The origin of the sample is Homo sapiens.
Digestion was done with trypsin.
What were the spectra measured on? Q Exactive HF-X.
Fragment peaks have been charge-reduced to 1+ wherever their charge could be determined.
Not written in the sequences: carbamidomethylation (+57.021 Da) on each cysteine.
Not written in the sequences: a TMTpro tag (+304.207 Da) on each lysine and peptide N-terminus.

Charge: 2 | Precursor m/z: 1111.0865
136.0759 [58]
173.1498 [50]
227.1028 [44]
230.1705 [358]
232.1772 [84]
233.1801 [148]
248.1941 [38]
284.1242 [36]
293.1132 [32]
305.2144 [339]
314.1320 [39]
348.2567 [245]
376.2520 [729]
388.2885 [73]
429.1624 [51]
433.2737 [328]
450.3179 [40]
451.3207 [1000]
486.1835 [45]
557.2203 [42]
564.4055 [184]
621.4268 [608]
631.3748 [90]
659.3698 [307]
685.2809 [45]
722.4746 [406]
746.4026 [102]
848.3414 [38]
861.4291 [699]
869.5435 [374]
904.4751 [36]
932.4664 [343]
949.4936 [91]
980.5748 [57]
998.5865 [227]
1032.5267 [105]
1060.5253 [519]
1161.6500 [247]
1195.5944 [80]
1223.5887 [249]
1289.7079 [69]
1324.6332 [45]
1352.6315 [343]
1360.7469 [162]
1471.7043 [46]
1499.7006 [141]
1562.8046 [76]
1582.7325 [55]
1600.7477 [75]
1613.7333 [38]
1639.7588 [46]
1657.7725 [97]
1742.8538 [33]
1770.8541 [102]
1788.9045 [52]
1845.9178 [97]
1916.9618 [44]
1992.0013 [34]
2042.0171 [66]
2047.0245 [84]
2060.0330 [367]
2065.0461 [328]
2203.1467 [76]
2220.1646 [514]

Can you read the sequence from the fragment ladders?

Precursor: m/z 1111.0865; charge: 2+; neutral mass: 2220.158 Da.

y ions in order from the C-terminus, measured from water plus a proton (19.018):
y1 451.3207: +432.3029 = K(+304.21)
y2 564.4055: +113.0848 = L/I
y3 621.4268: +57.0213 = G
y4 722.4746: +101.0478 = T
y5 869.5435: +147.0689 = F
y6 998.5865: +129.0430 = a gap consistent with E
y7 1161.6500: +163.0635 = Y
y8 1289.7079: +128.0579 = Q
y9 1360.7469: +71.0390 = A
y11 1562.8046: +202.0577 = a gap that fits A + M, or D + S (order open)
y13 1788.9045: +226.0999 = a gap that fits E + P (order open)
y14 1845.9178: +57.0133 = G
Step from the final y ion to the whole peptide (MH+): 375.25 = A with the terminal +304.21

b ladder (N-terminus first), start = proton (1.007):
b1 376.2520: +375.2447 = A with the terminal +304.21
b2 433.2737: +57.0217 = G
b4 659.3698: +226.0961 = a gap that fits E + P (order open)
b5 746.4026: +87.0328 = S
b6 861.4291: +115.0265 = D
b7 932.4664: +71.0373 = A
b8 1060.5253: +128.0589 = Q
b9 1223.5887: +163.0634 = Y
b10 1352.6315: +129.0428 = a gap consistent with E
b11 1499.7006: +147.0691 = F
b12 1600.7477: +101.0471 = T
b13 1657.7725: +57.0248 = G
b14 1770.8541: +113.0816 = L/I
MH+ minus water minus the last b ion: 432.30 = K(+304.21)

So far the sequence reads AG[226.0961 Da]SDAQY[129.0428 Da]FTGLK, with masses in place of the unread parts. Read L as L or I.

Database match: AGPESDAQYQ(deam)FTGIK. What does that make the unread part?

The gap of 226.0961 is PE, calculated 226.095.
The gap of 129.0428 is Q(deam), calculated 129.043.
The peptide's calculated mass is 2220.156 Da.

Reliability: 99%
Marked peaks: 451.3207 -> y1; 376.2520 -> b1; 861.4291 -> b6; 621.4268 -> y3; 1060.5253 -> b8; 722.4746 -> y4; 869.5435 -> y5; 1352.6315 -> b10; 932.4664 -> b7; 305.2144 -> cleaved tag; 433.2737 -> b2; 659.3698 -> b4; 1223.5887 -> b9; 1161.6500 -> y7; 348.2567 -> a1; 998.5865 -> y6; 564.4055 -> y2; 1360.7469 -> y9; 1499.7006 -> b11; 1032.5267 -> a8; 1770.8541 -> b14; 746.4026 -> b5; 1657.7725 -> b13; 1845.9178 -> y14; 631.3748 -> a4; 1195.5944 -> a9; 1562.8046 -> y11; 1600.7477 -> b12; 1289.7079 -> y8; 136.0759 -> immonium Y; 980.5748 -> y6-H2O; 1582.7325 -> b12-H2O; 1788.9045 -> y13; 429.1624 -> PESD internal; 1639.7588 -> b13-H2O; 1471.7043 -> a11; 1324.6332 -> a10; 227.1028 -> PE internal; 904.4751 -> a7; 284.1242 -> GPE internal; 1742.8538 -> a14; 293.1132 -> YQ(deam) internal